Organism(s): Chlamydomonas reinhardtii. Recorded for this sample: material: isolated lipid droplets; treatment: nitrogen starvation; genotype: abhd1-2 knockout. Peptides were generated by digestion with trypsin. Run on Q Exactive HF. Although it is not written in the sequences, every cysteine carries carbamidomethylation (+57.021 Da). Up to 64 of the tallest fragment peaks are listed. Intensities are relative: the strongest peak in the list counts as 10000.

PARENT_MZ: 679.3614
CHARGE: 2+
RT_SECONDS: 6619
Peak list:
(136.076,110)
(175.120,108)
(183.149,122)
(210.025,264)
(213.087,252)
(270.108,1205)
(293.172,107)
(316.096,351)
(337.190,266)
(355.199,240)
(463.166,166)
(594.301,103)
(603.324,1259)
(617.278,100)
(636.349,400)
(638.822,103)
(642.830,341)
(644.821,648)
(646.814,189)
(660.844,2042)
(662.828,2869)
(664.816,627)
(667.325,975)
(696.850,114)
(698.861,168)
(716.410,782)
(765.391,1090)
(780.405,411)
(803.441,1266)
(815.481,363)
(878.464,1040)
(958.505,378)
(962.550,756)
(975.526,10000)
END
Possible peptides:
* [+26.0157]-ADGIPIENYIAR (0.85)
Precursor mass error: +3.3 ppm
Bond coverage: 7 of 11
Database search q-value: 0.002
Source protein: Betaine lipid synthase (BTA1, Q6DN05)
Position in protein: 500-511
Protein's organism: Chlamydomonas reinhardtii
Order taken from the database: A1-D2, N8-A11
Labelled peaks: {"y8": 975.526, "b3": 270.108, "y6": 765.391, "y7": 878.464, "y5": 636.349, "y8-17": 958.505, "b2": 213.087, "imm. Y": 136.076, "y1": 175.120}